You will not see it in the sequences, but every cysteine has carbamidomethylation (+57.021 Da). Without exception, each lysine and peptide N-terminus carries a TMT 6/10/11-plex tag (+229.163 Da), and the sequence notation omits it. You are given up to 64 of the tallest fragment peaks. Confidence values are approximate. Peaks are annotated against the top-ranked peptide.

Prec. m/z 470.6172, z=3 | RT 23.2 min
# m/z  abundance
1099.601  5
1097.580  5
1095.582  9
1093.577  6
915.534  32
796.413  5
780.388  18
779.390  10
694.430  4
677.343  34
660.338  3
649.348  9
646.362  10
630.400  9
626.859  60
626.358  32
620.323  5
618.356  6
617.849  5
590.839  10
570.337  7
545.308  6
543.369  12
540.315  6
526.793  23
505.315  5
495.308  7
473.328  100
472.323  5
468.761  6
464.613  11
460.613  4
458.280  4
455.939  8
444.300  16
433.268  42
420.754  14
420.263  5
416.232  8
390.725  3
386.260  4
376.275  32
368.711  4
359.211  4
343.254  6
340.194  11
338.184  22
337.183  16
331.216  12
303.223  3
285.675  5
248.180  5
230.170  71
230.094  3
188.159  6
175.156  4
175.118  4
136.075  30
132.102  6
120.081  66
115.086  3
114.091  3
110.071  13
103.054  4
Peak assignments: 376.275 (y1+ +K), 473.328 (y2+ +P), 390.725 (y5++ +IGD[+21.9819]), 540.315 (y8++ +IVS), 331.216 (b1+ +T), 444.300 (b2+ +I), 543.369 (b3+ +V), 630.400 (b4+ +S), 649.348 (y4-H2O+), 303.223 (a1+), 464.613 (prec-H2O+++), 230.170 (intact tag)
Proposed peptide: TIVSIGDPK + a sodium ion in place of a proton (+21.982 Da) (site open), probability 0.90
Protein match: non-specific serine/threonine protein kinase (PAK2, E1BS97)
Observed mass: 1408.830 Da

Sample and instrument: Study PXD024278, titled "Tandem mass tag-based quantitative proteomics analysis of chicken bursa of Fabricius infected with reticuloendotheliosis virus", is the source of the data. The biological source of the sample is Gallus gallus. Sample conditions: strain: specific-pathogen-free chicken; material: bursa of Fabricius; fraction: 5. The digest was prepared with trypsin. MS2 spectra: HCD, acquired on Q Exactive Plus.